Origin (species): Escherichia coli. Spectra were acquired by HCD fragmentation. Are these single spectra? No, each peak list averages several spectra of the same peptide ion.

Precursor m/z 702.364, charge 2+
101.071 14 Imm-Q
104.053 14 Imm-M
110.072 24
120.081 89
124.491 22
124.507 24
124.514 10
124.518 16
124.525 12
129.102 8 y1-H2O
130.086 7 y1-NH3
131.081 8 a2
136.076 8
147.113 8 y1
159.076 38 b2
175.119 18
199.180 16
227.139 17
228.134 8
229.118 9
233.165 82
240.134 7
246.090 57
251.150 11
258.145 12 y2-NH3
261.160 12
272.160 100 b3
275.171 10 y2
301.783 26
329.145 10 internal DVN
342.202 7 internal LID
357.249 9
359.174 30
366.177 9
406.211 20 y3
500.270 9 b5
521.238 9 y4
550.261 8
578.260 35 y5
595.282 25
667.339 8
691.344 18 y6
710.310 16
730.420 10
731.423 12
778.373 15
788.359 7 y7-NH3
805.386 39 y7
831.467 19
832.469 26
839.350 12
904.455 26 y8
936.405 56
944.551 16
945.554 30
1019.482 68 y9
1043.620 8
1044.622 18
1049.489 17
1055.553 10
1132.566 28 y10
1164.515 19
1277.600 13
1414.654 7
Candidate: TGLIDVNLGDMQK
Estimated confidence: near certain
Formula: C59H102N16O21S
Calculated monoisotopic mass: 1402.7126 Da
Matched intensity: 37%
Bond coverage: 11 of 12